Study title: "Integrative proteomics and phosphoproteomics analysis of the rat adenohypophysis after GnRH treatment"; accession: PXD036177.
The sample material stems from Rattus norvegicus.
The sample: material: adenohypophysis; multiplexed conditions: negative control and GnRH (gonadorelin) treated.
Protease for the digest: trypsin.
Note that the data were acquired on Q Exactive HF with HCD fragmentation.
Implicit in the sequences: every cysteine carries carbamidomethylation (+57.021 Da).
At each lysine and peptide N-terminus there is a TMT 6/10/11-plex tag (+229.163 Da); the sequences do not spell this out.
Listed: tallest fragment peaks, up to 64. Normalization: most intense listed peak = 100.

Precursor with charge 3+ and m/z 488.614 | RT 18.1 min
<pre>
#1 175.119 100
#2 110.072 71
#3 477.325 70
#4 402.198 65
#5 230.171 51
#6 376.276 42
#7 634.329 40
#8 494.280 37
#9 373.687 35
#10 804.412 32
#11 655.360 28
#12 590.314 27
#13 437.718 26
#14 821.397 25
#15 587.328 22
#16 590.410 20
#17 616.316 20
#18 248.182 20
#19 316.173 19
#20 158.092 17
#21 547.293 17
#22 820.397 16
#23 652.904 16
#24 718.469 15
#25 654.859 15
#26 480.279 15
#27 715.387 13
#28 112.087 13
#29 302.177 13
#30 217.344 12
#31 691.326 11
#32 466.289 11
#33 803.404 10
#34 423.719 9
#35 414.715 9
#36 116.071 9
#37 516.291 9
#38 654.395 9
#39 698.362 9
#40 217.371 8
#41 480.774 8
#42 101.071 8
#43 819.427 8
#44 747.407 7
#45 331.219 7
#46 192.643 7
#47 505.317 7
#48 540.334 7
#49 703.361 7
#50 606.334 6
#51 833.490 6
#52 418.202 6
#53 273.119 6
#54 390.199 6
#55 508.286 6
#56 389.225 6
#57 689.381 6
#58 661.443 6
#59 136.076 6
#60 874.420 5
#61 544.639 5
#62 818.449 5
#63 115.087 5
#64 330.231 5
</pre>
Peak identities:
y1 +K: 376.28
y2 +T: 477.33
y3 +I: 590.41
y4 +A: 661.44
y5 +G: 718.47
y6 +D: 833.49
b1 +T: 331.22
b2 +Y: 494.28
b3++ +H: 316.17
b4++ +D: 373.69
b5 +G: 803.40
b5++: 402.20
b6 +A: 874.42
b6++: 437.72
a2: 466.29
Imm-H: 110.07
Imm-Y: 136.08
whole tag: 230.17
Putative IDs:
* TYHDGAITK (prob. 99%)
PTMs: only the fixed ones; Chemical formula: C60[13C]8H108N14[15N]2O19; Calculated mass: 1462.8186 Da; Explained intensity: 43%; Cleavages seen: 8 of 8; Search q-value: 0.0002; Protein match: Complement factor D (Cfd, P32038); Position in protein: 184-192; Observed mass: 1462.820 Da
Further peaks fit a co-eluting peptide: STESLQANVQR [z=3] - y1 175.12, y4 516.29, b3 547.29, y5 587.33, b4 634.33, y6 715.39, b5 747.41